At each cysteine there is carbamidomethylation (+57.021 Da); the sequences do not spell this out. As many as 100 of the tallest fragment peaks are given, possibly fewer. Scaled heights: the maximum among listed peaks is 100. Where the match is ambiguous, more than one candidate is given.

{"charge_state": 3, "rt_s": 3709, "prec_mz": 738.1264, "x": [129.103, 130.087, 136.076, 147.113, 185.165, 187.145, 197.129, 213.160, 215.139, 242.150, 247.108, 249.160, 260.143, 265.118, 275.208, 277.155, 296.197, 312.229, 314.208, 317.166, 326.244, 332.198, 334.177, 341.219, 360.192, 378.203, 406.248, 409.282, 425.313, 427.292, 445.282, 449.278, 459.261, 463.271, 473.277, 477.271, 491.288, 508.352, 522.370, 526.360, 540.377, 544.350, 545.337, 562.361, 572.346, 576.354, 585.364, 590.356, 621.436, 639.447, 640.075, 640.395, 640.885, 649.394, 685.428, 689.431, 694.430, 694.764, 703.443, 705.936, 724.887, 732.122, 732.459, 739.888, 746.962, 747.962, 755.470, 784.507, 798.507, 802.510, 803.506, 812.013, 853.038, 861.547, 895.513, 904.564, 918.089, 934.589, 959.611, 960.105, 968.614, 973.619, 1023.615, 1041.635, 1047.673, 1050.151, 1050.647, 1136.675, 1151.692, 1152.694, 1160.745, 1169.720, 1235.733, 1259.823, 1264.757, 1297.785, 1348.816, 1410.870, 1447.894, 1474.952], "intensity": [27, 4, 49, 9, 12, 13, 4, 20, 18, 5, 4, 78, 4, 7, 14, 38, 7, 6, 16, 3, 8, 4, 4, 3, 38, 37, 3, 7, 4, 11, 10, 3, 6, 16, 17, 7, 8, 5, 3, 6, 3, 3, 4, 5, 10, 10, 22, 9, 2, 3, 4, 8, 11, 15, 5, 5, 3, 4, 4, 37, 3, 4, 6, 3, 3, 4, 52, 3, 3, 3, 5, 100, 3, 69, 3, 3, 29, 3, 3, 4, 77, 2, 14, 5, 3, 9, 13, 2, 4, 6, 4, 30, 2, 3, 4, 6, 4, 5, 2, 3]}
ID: LYTLVLVLQPQRVLLGMKK
Estimated confidence: almost certain, 99%
Chemical formula: C104H182N26O24S | Theoretical neutral mass: 2211.3541 Da | Share of listed intensity explained: 87% | Backbone bonds with an ion: 14 of 18 | Source protein: Oxidized purine nucleoside triphosphate hydrolase (NUDT1, P36639) | Residues: 6-24 | Measured neutral mass: 2211.357 Da | Residues whose order the peaks leave open: P10-L14
Fragment assignments:
812.013  y14^2
249.160  a2
968.614  y17^2
861.547  y15^2
755.470  y13^2
136.076  Imm-Y
277.155  b2
360.192  b3-H2O
378.203  b3
705.936  y12^2
1169.720  y10
918.089  y16^2
129.103  y1-H2O
585.364  y10^2
213.160  internal-LV
215.139  internal-TL
473.277  b4-H2O
463.271  y4
314.208  internal-TLV
649.394  y11^2
275.208  y2
1050.647  y18^2 13C
187.145  internal-TL-CO
185.165  internal-LV-CO
427.292  internal-TLVL
640.885  y11-NH3^2
572.346  b5-H2O
576.354  y5
1050.151  y18^2
147.113  y1
590.356  b5
491.288  b4
326.244  internal-LVL
265.118  internal-YT
296.197  internal-TLV-H2O
477.271  internal-YTLV
1152.694  y10-NH3
1297.785  y11
312.229  internal-VLV
732.459  p-H2O^3 13C
242.150  internal-LQ
1041.635  y18-NH3^2
562.361  a5
1410.870  y12
685.428  b6-H2O
803.506  y14-NH3^2
425.313  internal-LVLV
130.087  y1-NH3
960.105  y17-NH3^2
703.443  b6
247.108  internal-YT-H2O
260.143  internal-MK
732.122  p-H2O^3
197.129  internal-TL-H2O
853.038  y15-NH3^2
406.248  y3
341.219  internal-VLQ
959.611  y17-H2O^2
746.962  y13-NH3^2
802.510  b7
317.166  internal-GMK

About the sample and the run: Organism of origin: Homo sapiens. Cleavage enzyme: trypsin. Dissociation method: HCD.